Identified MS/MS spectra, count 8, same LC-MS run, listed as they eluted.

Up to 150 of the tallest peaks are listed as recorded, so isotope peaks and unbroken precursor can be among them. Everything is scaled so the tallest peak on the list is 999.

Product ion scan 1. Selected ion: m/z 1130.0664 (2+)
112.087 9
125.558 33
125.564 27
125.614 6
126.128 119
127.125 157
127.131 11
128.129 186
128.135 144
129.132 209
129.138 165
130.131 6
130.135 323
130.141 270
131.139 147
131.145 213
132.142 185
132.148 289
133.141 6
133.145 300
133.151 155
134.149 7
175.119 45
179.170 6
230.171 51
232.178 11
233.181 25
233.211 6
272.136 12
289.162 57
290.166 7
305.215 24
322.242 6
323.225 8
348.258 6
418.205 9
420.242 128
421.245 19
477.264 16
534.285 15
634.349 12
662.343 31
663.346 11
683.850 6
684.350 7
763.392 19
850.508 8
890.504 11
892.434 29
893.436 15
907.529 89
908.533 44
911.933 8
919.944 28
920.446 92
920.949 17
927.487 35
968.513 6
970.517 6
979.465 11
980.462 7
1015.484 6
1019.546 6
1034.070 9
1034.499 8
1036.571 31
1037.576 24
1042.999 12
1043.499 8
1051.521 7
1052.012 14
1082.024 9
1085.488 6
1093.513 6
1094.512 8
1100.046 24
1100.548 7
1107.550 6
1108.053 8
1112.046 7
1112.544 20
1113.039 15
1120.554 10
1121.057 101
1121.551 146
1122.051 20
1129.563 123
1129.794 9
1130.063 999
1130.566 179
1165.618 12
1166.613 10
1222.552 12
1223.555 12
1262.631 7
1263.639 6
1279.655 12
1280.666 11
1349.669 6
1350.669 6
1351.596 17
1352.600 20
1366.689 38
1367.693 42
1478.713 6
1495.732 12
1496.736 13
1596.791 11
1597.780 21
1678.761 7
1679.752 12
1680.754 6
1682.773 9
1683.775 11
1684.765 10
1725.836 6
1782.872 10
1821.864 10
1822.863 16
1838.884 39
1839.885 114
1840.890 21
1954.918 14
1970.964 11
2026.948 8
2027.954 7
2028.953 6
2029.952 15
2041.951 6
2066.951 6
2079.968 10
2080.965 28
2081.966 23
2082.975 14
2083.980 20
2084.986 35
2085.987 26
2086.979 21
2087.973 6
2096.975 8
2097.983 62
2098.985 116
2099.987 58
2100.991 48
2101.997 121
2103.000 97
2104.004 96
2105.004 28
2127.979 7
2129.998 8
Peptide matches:
* [TMTpro]-DGGQTESNEEGK[TMTpro]ENR via the M+1 peak | very high
Monoisotopic mass: 2257.1068 Da
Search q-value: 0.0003
Precursor neutral mass: 2258.118 Da (M+1 peak)
Residues the ladder does not order: none
Peak annotations:
175.119 y1
289.162 y2
418.205 y3
850.508 y4
907.529 y5
1036.571 y6
1165.618 y7
1279.655 y8
1366.689 y9
683.850 y9(2+)
1495.732 y10
1596.791 y11
1838.884 y14
919.944 y14(2+)
420.242 b1
477.264 b2
534.285 b3
662.343 b4
763.392 b5
892.434 b6
979.465 b7
1093.513 b8
1222.552 b9
1351.596 b10
272.136 y2-NH3
890.504 y5-NH3
1019.546 y6-NH3
1262.631 y8-NH3
1349.669 y9-NH3
1478.713 y10-NH3
1821.864 y14-NH3
634.349 a4
1120.554 precursor-H2O(2+)
1121.057 precursor-NH3(2+)
1129.563 precursor(2+)
112.087 immonium R-NH3
305.215 intact tag
126.128 reporter
127.125 reporter
127.131 reporter
128.129 reporter
128.135 reporter
129.132 reporter
129.138 reporter
130.131 reporter
130.135 reporter
130.141 reporter
131.139 reporter
131.145 reporter
132.142 reporter
132.148 reporter
133.141 reporter
133.145 reporter
133.151 reporter
134.149 reporter
290.166 y2+i
421.245 b1+i
663.346 b4+i
684.350 y9(2+)+i
893.436 b6+i
908.533 y5+i
920.446 y14(2+)+i
920.949 y14(2+)+2i
980.462 b7+i
1037.576 y6+i
1094.512 b8+i
1121.551 precursor-NH3(2+)+i
1122.051 precursor-NH3(2+)+2i
1130.063 precursor(2+)+i
1130.566 precursor(2+)+2i
1166.613 y7+i
1223.555 b9+i
1263.639 y8-NH3+i
1280.666 y8+i
1350.669 y9-NH3+i
1352.600 b10+i
1367.693 y9+i
1496.736 y10+i
1597.780 y11+i
1822.863 y14-NH3+i
1839.885 y14+i
1840.890 y14+2i

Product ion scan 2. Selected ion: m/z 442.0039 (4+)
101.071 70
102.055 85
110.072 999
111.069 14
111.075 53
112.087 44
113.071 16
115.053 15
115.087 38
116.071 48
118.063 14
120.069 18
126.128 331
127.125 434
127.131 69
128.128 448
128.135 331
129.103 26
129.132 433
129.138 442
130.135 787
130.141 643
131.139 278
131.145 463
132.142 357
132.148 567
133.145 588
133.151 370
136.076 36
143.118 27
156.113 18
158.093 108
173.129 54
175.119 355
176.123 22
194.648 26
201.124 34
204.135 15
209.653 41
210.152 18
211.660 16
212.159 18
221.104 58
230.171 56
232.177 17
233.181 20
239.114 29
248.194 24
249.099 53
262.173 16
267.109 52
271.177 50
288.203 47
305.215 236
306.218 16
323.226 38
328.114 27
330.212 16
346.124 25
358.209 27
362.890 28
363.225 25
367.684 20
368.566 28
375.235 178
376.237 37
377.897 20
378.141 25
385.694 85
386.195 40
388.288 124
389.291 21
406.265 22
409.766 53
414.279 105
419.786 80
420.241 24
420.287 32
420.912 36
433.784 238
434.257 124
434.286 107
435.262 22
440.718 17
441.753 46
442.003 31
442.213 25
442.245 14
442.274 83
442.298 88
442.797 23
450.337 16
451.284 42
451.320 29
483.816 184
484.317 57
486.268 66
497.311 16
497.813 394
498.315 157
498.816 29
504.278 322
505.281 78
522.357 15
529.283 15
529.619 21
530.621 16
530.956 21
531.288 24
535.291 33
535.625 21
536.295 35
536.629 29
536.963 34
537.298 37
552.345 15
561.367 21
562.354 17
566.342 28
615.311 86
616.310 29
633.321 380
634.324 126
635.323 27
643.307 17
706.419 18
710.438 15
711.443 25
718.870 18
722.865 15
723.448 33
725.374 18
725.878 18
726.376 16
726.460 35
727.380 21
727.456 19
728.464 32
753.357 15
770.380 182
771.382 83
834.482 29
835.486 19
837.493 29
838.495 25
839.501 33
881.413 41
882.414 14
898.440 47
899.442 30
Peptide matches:
* [TMTpro]-EK[TMTpro]QHEESLR via the M+1 peak | very high
Monoisotopic mass: 1762.9823 Da
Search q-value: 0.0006
Precursor neutral mass: 1763.986 Da (M+1 peak)
Residues the ladder does not order: none
Peak annotations:
175.119 y1
288.203 y2
375.235 y3
504.278 y4
633.321 y5
770.380 y6
385.694 y6(2+)
898.440 y7
434.257 b1
433.784 b2(2+)
497.813 b3(2+)
566.342 b4(2+)
377.897 b4(3+)
420.912 b5(3+)
158.093 y1-NH3
271.177 y2-NH3
358.209 y3-NH3
486.268 y4-H2O
615.311 y5-H2O
753.357 y6-NH3
881.413 y7-NH3
406.265 a1
441.753 precursor(4+)
173.129 SL-CO internal
201.124 SL internal
239.114 HE-CO internal
249.099 HE-H2O internal
267.109 HE internal
328.114 EES-H2O internal
346.124 EES internal
561.367 K[TMTpro]Q internal
101.071 immonium Q
102.055 immonium E
110.072 immonium H
112.087 immonium R-NH3
305.215 intact tag
126.128 reporter
127.125 reporter
127.131 reporter
128.128 reporter
128.135 reporter
129.132 reporter
129.138 reporter
130.135 reporter
130.141 reporter
131.139 reporter
131.145 reporter
132.142 reporter
132.148 reporter
133.145 reporter
133.151 reporter
111.075 immonium H+i
176.123 y1+i
306.218 intact tag+i
376.237 y3+i
386.195 y6(2+)+i
434.286 b2(2+)+i
435.262 b1+i
442.003 precursor(4+)+i
498.315 b3(2+)+i
498.816 b3(2+)+2i
505.281 y4+i
616.310 y5-H2O+i
634.324 y5+i
635.323 y5+2i
771.382 y6+i
882.414 y7-NH3+i
899.442 y7+i

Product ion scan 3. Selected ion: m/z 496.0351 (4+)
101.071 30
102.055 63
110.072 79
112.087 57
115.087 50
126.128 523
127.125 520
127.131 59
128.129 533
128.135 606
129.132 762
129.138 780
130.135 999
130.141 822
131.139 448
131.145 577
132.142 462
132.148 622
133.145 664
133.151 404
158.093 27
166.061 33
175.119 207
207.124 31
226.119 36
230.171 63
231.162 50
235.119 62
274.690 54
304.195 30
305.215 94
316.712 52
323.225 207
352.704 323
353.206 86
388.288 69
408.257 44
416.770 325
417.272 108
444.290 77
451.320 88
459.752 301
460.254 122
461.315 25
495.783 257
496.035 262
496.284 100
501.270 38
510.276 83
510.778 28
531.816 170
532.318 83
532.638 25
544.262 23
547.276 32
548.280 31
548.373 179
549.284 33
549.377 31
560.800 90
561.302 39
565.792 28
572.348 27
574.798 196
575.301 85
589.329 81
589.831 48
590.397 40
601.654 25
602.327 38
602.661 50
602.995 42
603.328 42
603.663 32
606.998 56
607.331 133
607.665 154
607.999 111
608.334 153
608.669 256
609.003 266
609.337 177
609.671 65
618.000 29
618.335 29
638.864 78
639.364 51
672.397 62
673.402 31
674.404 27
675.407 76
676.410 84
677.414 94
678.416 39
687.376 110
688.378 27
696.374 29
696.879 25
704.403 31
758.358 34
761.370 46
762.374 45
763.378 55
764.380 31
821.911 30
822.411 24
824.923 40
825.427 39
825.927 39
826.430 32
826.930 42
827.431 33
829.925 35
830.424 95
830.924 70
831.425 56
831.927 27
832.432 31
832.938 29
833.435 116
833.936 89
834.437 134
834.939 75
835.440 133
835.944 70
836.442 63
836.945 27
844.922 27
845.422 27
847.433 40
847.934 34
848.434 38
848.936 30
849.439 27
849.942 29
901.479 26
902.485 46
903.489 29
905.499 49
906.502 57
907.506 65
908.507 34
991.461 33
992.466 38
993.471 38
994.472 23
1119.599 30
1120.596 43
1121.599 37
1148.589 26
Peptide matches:
* [TMTpro]-RQDVDTEPQK[TMTpro]R via the M+1 peak | very high
Monoisotopic mass: 1979.1045 Da
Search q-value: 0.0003
Precursor neutral mass: 1980.111 Da (M+1 peak)
Residues the ladder does not order: P8-K10
Peak annotations:
175.119 y1
416.770 y4(2+)
531.816 y6(2+)
589.329 y7(2+)
638.864 y8(2+)
696.374 y9(2+)
461.315 b1
231.162 b1(2+)
704.403 b3
352.704 b3(2+)
459.752 b5(2+)
510.276 b6(2+)
1148.589 b7
574.798 b7(2+)
158.093 y1-NH3
590.397 y2-NH3
408.257 y4-NH3(2+)
572.348 b2-NH3
687.376 b3-NH3
901.479 b5-NH3
501.270 b6-H2O(2+)
565.792 b7-H2O(2+)
676.410 a3
1120.596 a7
495.783 precursor(4+)
101.071 immonium Q
102.055 immonium E
112.087 immonium R-NH3
305.215 intact tag
126.128 reporter
127.125 reporter
127.131 reporter
128.129 reporter
128.135 reporter
129.132 reporter
129.138 reporter
130.135 reporter
130.141 reporter
131.139 reporter
131.145 reporter
132.142 reporter
132.148 reporter
133.145 reporter
133.151 reporter
353.206 b3(2+)+i
417.272 y4(2+)+i
460.254 b5(2+)+i
496.035 precursor(4+)+i
496.284 precursor(4+)+2i
510.778 b6(2+)+i
532.318 y6(2+)+i
575.301 b7(2+)+i
589.831 y7(2+)+i
639.364 y8(2+)+i
677.414 a3+i
678.416 a3+2i
688.378 b3-NH3+i
696.879 y9(2+)+i
902.485 b5-NH3+i
903.489 b5-NH3+2i
1121.599 a7+i

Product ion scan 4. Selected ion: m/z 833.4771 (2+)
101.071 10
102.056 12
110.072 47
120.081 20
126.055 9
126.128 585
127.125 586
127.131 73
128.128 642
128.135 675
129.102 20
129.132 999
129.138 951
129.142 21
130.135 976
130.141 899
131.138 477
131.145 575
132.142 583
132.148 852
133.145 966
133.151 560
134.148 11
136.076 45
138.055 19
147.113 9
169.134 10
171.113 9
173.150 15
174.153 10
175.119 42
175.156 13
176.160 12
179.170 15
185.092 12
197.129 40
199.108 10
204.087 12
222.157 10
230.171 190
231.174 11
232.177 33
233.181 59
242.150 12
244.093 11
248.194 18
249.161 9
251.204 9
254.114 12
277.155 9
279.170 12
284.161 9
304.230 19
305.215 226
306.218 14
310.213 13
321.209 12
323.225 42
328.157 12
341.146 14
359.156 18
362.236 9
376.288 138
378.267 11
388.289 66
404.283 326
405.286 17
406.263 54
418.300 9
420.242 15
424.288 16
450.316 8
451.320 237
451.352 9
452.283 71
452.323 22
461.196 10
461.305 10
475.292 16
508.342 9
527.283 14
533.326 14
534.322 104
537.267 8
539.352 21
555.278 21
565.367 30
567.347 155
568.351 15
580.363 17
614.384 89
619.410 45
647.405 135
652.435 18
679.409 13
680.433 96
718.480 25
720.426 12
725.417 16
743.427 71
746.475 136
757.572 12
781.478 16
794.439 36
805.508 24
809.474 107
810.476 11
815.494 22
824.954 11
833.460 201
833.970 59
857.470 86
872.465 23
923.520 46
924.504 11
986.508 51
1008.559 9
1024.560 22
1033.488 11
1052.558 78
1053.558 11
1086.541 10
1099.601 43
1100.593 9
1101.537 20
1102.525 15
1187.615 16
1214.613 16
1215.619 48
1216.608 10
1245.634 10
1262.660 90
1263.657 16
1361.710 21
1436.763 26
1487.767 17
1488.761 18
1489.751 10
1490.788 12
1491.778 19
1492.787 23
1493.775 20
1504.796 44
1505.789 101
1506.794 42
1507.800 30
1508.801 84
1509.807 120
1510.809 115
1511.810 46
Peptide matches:
* [TMTpro]-VYLQ[Deamidated]NEYK[TMTpro] | high
Monoisotopic mass: 1664.9271 Da
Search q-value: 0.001
Precursor neutral mass: 1664.940 Da
Residues the ladder does not order: none
Peak annotations:
451.320 y1
614.384 y2
743.427 y3
857.470 y4
986.508 y5
1099.601 y6
1262.660 y7
404.283 b1
567.347 b2
680.433 b3
809.474 b4
923.520 b5
1052.558 b6
1215.619 b7
725.417 y3-H2O
1245.634 y7-NH3
376.288 a1
539.352 a2
652.435 a3
781.478 a4
1024.560 a6
824.954 precursor-NH3(2+)
244.093 Q[Deamidated]N internal
249.161 YL-CO internal
277.155 YL internal
102.056 immonium E
136.076 immonium Y
305.215 intact tag
126.128 reporter
127.125 reporter
127.131 reporter
128.128 reporter
128.135 reporter
129.132 reporter
129.138 reporter
129.142 reporter
130.135 reporter
130.141 reporter
131.138 reporter
131.145 reporter
132.142 reporter
132.148 reporter
133.145 reporter
133.151 reporter
134.148 reporter
306.218 intact tag+i
405.286 b1+i
452.323 y1+i
568.351 b2+i
810.476 b4+i
1053.558 b6+i
1263.657 y7+i

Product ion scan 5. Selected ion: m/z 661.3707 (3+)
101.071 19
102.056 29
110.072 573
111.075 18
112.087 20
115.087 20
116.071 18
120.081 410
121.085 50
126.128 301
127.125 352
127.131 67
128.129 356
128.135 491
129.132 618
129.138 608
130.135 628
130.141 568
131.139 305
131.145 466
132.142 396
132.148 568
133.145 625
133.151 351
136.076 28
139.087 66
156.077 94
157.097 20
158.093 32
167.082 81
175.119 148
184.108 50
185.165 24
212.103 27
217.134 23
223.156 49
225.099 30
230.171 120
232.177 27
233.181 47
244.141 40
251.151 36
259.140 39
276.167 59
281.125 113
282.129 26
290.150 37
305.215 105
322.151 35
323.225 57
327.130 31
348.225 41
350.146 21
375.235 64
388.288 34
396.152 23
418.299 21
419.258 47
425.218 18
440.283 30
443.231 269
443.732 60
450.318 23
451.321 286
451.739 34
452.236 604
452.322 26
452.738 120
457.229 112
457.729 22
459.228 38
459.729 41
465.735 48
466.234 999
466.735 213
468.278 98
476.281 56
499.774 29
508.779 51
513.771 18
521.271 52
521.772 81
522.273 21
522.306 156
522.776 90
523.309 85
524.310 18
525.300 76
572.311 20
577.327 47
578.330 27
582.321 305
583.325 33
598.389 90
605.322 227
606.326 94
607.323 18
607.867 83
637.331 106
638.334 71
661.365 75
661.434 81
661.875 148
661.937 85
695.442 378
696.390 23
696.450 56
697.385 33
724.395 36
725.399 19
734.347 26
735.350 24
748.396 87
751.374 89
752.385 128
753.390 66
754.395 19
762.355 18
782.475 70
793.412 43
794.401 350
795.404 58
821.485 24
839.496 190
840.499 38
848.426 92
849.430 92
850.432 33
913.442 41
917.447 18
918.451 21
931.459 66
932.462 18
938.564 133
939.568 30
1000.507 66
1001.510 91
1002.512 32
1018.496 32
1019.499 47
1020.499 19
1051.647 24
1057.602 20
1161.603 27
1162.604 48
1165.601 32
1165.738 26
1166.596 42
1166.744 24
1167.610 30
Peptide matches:
* [TMTpro]-YGGPN[Deamidated]HIVGSPFK[TMTpro] | very high
Monoisotopic mass: 1981.0918 Da
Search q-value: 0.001
Precursor neutral mass: 1981.090 Da
Residues the ladder does not order: P4-N5
Peak annotations:
451.321 y1
598.389 y2
695.442 y3
348.225 y3(2+)
782.475 y4
839.496 y5
938.564 y6
1051.647 y7
468.278 b1
525.300 b2
582.321 b3
794.401 b5
931.459 b6
466.234 b6(2+)
522.776 b7(2+)
572.311 b8(2+)
821.485 y5-H2O
913.442 b6-H2O
457.229 b6-H2O(2+)
513.771 b7-H2O(2+)
440.283 a1
157.097 VG internal
212.103 GGP internal
223.156 HI-CO internal
251.151 HI internal
327.130 GGPN[Deamidated] internal
350.146 PN[Deamidated]H internal
110.072 immonium H
120.081 immonium F
136.076 immonium Y
305.215 intact tag
126.128 reporter
127.125 reporter
127.131 reporter
128.129 reporter
128.135 reporter
129.132 reporter
129.138 reporter
130.135 reporter
130.141 reporter
131.139 reporter
131.145 reporter
132.142 reporter
132.148 reporter
133.145 reporter
133.151 reporter
111.075 immonium H+i
121.085 immonium F+i
452.322 y1+i
457.729 b6-H2O(2+)+i
466.735 b6(2+)+i
583.325 b3+i
696.450 y3+i
795.404 b5+i
840.499 y5+i
932.462 b6+i
939.568 y6+i

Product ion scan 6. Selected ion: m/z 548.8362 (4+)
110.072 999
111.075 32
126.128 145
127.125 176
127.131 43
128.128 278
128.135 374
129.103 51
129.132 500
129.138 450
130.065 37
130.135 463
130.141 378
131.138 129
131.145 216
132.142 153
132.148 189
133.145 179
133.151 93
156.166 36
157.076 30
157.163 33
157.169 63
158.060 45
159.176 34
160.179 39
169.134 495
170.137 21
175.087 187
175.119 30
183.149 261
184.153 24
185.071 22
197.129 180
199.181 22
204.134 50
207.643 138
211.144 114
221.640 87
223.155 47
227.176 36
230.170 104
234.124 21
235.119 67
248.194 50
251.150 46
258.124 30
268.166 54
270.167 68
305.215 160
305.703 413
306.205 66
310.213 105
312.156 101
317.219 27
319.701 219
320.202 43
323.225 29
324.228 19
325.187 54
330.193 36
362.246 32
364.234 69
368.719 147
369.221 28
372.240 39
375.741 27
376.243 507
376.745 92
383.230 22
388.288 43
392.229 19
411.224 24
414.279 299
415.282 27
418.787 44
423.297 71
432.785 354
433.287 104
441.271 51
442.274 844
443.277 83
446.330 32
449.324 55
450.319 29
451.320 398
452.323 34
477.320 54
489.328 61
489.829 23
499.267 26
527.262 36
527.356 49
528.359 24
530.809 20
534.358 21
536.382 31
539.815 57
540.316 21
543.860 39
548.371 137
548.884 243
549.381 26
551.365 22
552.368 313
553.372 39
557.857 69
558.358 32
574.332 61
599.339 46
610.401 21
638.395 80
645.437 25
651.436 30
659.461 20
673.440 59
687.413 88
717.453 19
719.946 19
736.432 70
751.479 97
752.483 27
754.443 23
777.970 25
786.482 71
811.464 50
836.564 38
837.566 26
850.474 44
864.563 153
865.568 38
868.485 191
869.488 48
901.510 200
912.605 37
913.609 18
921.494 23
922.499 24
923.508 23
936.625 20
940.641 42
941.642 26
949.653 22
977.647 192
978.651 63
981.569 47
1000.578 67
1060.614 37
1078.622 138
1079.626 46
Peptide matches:
* [TMTpro]-HPVLLLHPLGGW[Oxidation]TK[TMTpro] | high
Monoisotopic mass: 2191.3127 Da
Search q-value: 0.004
Precursor neutral mass: 2191.316 Da
Residues the ladder does not order: none
Peak annotations:
451.320 y1
552.368 y2
754.443 y3
811.464 y4
868.485 y5
981.569 y6
1078.622 y7
539.815 y7(2+)
777.970 y11(2+)
442.274 b1
221.640 b1(2+)
270.167 b2(2+)
638.395 b3
319.701 b3(2+)
751.479 b4
376.243 b4(2+)
864.563 b5
432.785 b5(2+)
977.647 b6
489.328 b6(2+)
557.857 b7(2+)
372.240 b7(3+)
719.946 b11(2+)
534.358 y2-H2O
736.432 y3-H2O
368.719 y3-H2O(2+)
850.474 y5-H2O
1060.614 y7-H2O
530.809 y7-H2O(2+)
599.339 y8-H2O(2+)
414.279 a1
610.401 a3
836.564 a5
949.653 a6
169.134 PV-CO internal
183.149 PL-CO internal
197.129 PV internal
199.181 LL-CO internal
211.144 PL internal
223.155 LH-CO internal
227.176 LL internal
235.119 HP internal
251.150 LH internal
268.166 PLG internal
310.213 PVL internal
325.187 PLGG internal
364.234 LLH internal
423.297 PVLL internal
477.320 LLLH internal
527.262 PLGGW[Oxidation] internal
536.382 PVLLL internal
673.440 PVLLLH internal
110.072 immonium H
305.215 intact tag
126.128 reporter
127.125 reporter
127.131 reporter
128.128 reporter
128.135 reporter
129.132 reporter
129.138 reporter
130.135 reporter
130.141 reporter
131.138 reporter
131.145 reporter
132.142 reporter
132.148 reporter
133.145 reporter
133.151 reporter
111.075 immonium H+i
170.137 PV-CO internal+i
184.153 PL-CO internal+i
320.202 b3(2+)+i
369.221 y3-H2O(2+)+i
376.745 b4(2+)+i
415.282 a1+i
433.287 b5(2+)+i
443.277 b1+i
452.323 y1+i
489.829 b6(2+)+i
540.316 y7(2+)+i
553.372 y2+i
558.358 b7(2+)+i
752.483 b4+i
837.566 a5+i
865.568 b5+i
869.488 y5+i
978.651 b6+i
1079.626 y7+i

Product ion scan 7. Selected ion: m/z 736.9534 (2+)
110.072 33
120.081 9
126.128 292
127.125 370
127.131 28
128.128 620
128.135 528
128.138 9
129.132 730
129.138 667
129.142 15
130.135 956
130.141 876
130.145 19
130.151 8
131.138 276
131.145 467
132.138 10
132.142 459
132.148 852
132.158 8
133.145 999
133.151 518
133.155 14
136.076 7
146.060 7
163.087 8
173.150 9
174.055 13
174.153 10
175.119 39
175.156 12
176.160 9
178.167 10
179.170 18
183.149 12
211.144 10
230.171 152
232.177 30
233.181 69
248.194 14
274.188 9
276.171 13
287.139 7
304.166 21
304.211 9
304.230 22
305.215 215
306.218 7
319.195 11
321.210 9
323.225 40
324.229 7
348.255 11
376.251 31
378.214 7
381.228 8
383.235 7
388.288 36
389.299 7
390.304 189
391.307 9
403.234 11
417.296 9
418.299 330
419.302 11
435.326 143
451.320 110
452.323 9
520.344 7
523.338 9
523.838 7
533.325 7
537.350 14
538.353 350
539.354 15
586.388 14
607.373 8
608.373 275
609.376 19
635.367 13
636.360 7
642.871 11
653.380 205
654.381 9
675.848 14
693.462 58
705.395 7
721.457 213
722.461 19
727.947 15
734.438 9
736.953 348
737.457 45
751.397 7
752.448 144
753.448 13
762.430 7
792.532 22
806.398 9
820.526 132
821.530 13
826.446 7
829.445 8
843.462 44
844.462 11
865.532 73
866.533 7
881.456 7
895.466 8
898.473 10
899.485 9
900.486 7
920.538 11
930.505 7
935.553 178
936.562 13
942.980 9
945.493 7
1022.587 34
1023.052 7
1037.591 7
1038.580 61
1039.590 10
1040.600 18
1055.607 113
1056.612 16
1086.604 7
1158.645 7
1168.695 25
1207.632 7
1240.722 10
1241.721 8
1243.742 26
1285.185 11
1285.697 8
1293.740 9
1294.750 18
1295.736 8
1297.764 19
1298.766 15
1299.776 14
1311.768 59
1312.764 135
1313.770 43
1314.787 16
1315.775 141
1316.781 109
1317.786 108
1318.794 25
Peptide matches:
* [TMTpro]-IW[Trp->Kynurenin]LVDSK[TMTpro] | high
Monoisotopic mass: 1471.8896 Da
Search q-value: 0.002
Precursor neutral mass: 1471.892 Da
Residues the ladder does not order: none
Peak annotations:
451.320 y1
538.353 y2
653.380 y3
752.448 y4
865.532 y5
1055.607 y6
418.299 b1
608.373 b2
721.457 b3
820.526 b4
935.553 b5
1022.587 b6
520.344 y2-H2O
635.367 y3-H2O
734.438 y4-H2O
1037.591 y6-H2O
1038.580 y6-NH3
390.304 a1
693.462 a3
792.532 a4
727.947 precursor-H2O(2+)
736.953 precursor(2+)
276.171 W[Trp->Kynurenin]L-CO internal
304.166 W[Trp->Kynurenin]L internal
403.234 W[Trp->Kynurenin]LV internal
305.215 intact tag
126.128 reporter
127.125 reporter
127.131 reporter
128.128 reporter
128.135 reporter
128.138 reporter
129.132 reporter
129.138 reporter
129.142 reporter
130.135 reporter
130.141 reporter
130.145 reporter
131.138 reporter
131.145 reporter
132.138 reporter
132.142 reporter
132.148 reporter
133.145 reporter
133.151 reporter
133.155 reporter
306.218 intact tag+i
391.307 a1+i
419.302 b1+i
452.323 y1+i
539.354 y2+i
609.376 b2+i
654.381 y3+i
722.461 b3+i
737.457 precursor(2+)+i
753.448 y4+i
821.530 b4+i
866.533 y5+i
936.562 b5+i
1039.590 y6-NH3+i
1056.612 y6+i

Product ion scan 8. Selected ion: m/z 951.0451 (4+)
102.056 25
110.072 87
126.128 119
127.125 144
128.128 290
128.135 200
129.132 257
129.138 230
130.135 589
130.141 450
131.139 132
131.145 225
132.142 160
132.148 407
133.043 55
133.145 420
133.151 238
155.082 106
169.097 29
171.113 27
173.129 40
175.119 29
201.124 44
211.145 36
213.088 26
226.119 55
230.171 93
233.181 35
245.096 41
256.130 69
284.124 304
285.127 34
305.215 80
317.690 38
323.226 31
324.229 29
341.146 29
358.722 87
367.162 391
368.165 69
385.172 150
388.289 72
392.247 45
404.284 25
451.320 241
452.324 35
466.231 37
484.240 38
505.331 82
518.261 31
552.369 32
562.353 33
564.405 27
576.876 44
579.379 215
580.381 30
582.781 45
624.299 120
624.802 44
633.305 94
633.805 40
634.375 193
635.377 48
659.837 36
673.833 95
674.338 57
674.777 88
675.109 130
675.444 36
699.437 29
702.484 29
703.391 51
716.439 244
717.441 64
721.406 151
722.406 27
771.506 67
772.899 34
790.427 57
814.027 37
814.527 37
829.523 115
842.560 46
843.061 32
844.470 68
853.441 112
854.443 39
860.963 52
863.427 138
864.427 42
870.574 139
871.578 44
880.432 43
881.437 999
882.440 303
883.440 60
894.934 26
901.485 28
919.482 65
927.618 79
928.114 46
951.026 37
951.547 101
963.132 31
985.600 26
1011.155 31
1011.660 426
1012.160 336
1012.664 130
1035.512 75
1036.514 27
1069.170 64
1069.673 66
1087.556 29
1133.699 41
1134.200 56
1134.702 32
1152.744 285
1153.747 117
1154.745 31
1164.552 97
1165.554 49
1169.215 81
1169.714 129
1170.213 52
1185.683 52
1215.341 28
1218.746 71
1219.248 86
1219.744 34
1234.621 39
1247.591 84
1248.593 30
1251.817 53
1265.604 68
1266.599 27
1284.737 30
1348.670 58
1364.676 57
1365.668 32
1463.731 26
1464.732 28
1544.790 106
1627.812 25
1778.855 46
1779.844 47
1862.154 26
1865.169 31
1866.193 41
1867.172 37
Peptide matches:
* [TMTpro]-SLESC[Carbamidomethyl]PGETVVAEDPAGLK[TMTpro]VPLLLHQK[TMTpro] via the M+1 peak | very high
Monoisotopic mass: 3799.1375 Da
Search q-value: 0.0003
Precursor neutral mass: 3800.151 Da (M+1 peak)
Residues the ladder does not order: P6-G7, G17-L18, P21-L23
Peak annotations:
451.320 y1
579.379 y2
716.439 y3
358.722 y3(2+)
829.523 y4
1152.744 y7
576.876 y7(2+)
1251.817 y8
842.560 y9(2+)
927.618 y11(2+)
963.132 y12(2+)
1011.660 y13(2+)
674.777 y13(3+)
1069.170 y14(2+)
1133.699 y15(2+)
1169.215 y16(2+)
1218.746 y17(2+)
392.247 b1
505.331 b2
634.375 b3
721.406 b4
881.437 b5
1035.512 b7
1164.552 b8
1265.604 b9
1364.676 b10
1463.731 b11
1778.855 b14
562.353 y2-NH3
703.391 b4-H2O
863.427 b5-H2O
1247.591 b9-H2O
853.441 a5
155.082 PG internal
169.097 PA internal
171.113 VA internal
173.129 TV-CO internal
201.124 TV internal
211.145 PL internal
213.088 DP internal
226.119 PAG internal
284.124 PGE internal
324.229 PLL internal
341.146 DPAG internal
385.172 PGET internal
484.240 PGETV internal
702.484 GLK[TMTpro]V internal
771.506 PAGLK[TMTpro] internal
870.574 PAGLK[TMTpro]V internal
102.056 immonium E
110.072 immonium H
133.043 immonium C(cam)
305.215 intact tag
126.128 reporter
127.125 reporter
128.128 reporter
128.135 reporter
129.132 reporter
129.138 reporter
130.135 reporter
130.141 reporter
131.139 reporter
131.145 reporter
132.142 reporter
132.148 reporter
133.145 reporter
133.151 reporter
285.127 PGE internal+i
452.324 y1+i
580.381 y2+i
635.377 b3+i
675.109 y13(3+)+i
675.444 y13(3+)+2i
717.441 y3+i
722.406 b4+i
843.061 y9(2+)+i
854.443 a5+i
864.427 b5-H2O+i
871.578 PAGLK[TMTpro]V internal+i
882.440 b5+i
883.440 b5+2i
928.114 y11(2+)+i
1012.160 y13(2+)+i
1012.664 y13(2+)+2i
1036.514 b7+i
1069.673 y14(2+)+i
1134.200 y15(2+)+i
1134.702 y15(2+)+2i
1153.747 y7+i
1154.745 y7+2i
1165.554 b8+i
1169.714 y16(2+)+i
1170.213 y16(2+)+2i
1219.248 y17(2+)+i
1219.744 y17(2+)+2i
1248.593 b9-H2O+i
1266.599 b9+i
1365.668 b10+i
1464.732 b11+i

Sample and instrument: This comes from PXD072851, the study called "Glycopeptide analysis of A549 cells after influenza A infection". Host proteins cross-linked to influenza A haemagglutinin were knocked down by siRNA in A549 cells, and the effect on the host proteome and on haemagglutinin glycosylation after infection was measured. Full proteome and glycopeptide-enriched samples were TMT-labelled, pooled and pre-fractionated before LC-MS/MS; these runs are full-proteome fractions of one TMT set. Cells lysed in strong lysis buffer, trypsin digestion, TMT labelling, glycopeptide enrichment with phenylboronic acid beads (glyco proteome), off-line pre-fractionation, nano-LC-MS/MS on Orbitrap (Q Exactive Plus / Exploris 480). Conditions of this sample: organism: Homo sapiens; influenza A virus; strain: A549; material: cells; fraction: F13. enzyme=trypsin. Fragmentation: HCD.